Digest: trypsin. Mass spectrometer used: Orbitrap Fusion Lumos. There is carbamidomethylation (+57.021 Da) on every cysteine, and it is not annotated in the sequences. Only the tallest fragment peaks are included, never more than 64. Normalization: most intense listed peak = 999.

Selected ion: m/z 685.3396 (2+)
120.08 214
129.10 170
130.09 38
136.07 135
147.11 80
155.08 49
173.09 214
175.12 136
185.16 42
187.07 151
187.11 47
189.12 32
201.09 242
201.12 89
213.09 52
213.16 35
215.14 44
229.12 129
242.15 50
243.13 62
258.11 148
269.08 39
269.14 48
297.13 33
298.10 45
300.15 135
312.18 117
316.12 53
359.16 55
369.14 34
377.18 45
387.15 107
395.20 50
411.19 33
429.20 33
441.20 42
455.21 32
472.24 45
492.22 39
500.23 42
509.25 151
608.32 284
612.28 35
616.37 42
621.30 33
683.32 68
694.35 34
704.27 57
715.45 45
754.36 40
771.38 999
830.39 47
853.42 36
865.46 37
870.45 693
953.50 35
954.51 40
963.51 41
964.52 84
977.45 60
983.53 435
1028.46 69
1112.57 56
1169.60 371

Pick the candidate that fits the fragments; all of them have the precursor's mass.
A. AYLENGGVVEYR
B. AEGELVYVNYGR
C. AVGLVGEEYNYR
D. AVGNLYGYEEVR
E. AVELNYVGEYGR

B, i.e. AEGELVYVNYGR. Series b and y, matched ions: 1 for A, 13 for B, 1 for C, 1 for D and 3 for E.

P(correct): 99%
Assigned peaks: immonium Y (136.07) | a_2 (173.09) | y_1 (175.12) | int. LV-CO (185.16) | int. EG (187.07) | b_2 (201.09) | int. LV (213.16) | int. EL-CO (215.14) | int. EL (243.13) | b_3 (258.11) | int. EGE-H2O (298.10) | int. GEL (300.15) | int. EGE (316.12) | a_4 (359.16) | b_4-H2O (369.14) | int. YVN (377.18) | b_4 (387.15) | y_3 (395.20) | int. EGEL (429.20) | a_5 (472.24) | y_4-NH3 (492.22) | b_5 (500.23) | y_4 (509.25) | y_5 (608.32) | y_6-NH3 (754.36) | y_6 (771.38) | y_7-NH3 (853.42) | y_7 (870.45) | y_8 (983.53) | y_9 (1112.57) | y_10 (1169.60)